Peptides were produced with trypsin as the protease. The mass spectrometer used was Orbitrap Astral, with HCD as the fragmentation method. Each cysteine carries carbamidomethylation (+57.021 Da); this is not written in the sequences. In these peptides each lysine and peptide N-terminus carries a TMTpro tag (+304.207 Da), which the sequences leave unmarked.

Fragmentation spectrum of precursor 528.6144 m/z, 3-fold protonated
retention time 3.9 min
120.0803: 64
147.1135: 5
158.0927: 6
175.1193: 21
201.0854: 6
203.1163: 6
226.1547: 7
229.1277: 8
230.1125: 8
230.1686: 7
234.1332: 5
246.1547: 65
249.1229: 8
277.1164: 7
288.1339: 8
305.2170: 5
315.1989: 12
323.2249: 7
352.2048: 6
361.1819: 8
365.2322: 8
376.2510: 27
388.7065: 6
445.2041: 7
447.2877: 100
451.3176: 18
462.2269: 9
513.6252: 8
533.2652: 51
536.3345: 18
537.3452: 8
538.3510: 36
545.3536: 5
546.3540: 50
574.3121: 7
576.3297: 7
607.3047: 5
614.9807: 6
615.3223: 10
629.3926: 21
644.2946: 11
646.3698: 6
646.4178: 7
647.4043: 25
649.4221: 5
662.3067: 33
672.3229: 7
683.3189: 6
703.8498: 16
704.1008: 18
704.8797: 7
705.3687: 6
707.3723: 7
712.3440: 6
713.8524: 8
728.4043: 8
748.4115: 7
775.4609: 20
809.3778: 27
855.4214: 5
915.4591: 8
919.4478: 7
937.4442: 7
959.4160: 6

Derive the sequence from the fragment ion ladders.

The precursor sits at m/z 528.6144 with charge 3+, so the neutral mass is 1582.821 Da.

The y series is read from the C-terminus and starts from water plus a proton (19.018):
y1 175.1193: +156.1015 = R
y2 246.1547: +71.0354 = A
y3 361.1819: +115.0272 = D
y4 462.2269: +101.0450 = T
y5 533.2652: +71.0383 = A
y6 662.3067: +129.0415 = E
y7 809.3778: +147.0711 = F
y8 937.4442: +128.0664 = Q
Final y -> MH+: 646.38 = maybe R + W, after taking off the terminal +304.21; order not shown

Take a proton (1.007) as the start and read the b series from the N-terminus:
b1 376.2510: +375.2437 = A with the terminal +304.21
b2 447.2877: +71.0367 = A
b3 546.3540: +99.0663 = V
b4 647.4043: +101.0503 = T
b5 775.4609: +128.0566 = Q

The match is the peptide AAVTQFEATDAR. Its calculated mass is 1582.828 Da.

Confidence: 0.99
Fragment matches: 120.08 [immonium F], 158.09 [y1-17], 175.12 [y1], 201.09 [internal EA], 229.13 [y2-17], 230.11 [internal TQ], 246.15 [y2], 249.12 [internal FE-28], 277.12 [internal FE], 361.18 [y3], 376.25 [b1], 445.20 [y4-17], 447.29 [b2], 462.23 [y4], 533.27 [y5], 546.35 [b3], 629.39 [b4-18], 644.29 [y6-18], 647.40 [b4], 662.31 [y6], 775.46 [b5], 809.38 [y7], 937.44 [y8]